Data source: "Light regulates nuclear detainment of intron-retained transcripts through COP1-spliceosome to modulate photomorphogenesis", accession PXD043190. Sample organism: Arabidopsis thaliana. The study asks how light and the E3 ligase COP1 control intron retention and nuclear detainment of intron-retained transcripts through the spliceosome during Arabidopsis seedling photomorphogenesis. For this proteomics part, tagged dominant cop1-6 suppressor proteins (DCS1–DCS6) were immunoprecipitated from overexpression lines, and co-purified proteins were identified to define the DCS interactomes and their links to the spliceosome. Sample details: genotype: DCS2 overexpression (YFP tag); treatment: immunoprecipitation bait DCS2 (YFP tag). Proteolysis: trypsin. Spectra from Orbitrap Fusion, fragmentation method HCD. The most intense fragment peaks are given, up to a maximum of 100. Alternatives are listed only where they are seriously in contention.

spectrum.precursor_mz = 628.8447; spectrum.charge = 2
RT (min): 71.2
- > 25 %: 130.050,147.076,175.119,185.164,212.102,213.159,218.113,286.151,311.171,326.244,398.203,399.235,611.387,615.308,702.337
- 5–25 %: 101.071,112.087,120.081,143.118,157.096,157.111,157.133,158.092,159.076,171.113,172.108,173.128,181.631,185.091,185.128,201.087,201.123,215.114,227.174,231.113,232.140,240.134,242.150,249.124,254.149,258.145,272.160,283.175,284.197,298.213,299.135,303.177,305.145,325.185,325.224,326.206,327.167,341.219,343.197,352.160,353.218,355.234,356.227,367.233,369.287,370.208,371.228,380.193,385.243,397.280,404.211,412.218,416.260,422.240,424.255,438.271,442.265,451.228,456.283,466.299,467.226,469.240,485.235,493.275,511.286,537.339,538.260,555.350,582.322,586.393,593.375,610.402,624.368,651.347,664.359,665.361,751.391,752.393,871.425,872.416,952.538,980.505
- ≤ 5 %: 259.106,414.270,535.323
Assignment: VASIALSPNVSAQ (prob. 0.99)
Formula: C54H93N15O19
Calculated monoisotopic mass: 1255.6772 Da
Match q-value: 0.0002
Peptide ends: one end was not made by the enzyme
Residues the ladder does not order: V1-A2, P8-N9
Assignments:
- immonium Q, 101.071
- y1-NH3, 130.050
- a2, 143.118
- y1, 147.076
- b2, 171.113
- y2-NH3, 201.087
- y2, 218.113
- b3-H2O, 240.134
- internal ASI-H2O, 254.149
- b3, 258.145
- internal ASI, 272.160
- internal IAL, 298.213
- internal SPN, 299.135
- y3, 305.145
- internal PNV, 311.171
- internal ASIA, 343.197
- b4-H2O, 353.218
- b4, 371.228
- internal SIAL, 385.243
- internal SPNV, 398.203
- y4, 404.211
- internal LSPN, 412.218
- a5, 414.270
- b5-H2O, 424.255
- b5, 442.265
- internal PNVSA, 469.240
- b6-H2O, 537.339
- b6, 555.350
- y6, 615.308
- b7-H2O, 624.368
- y7, 702.337
- b10, 952.538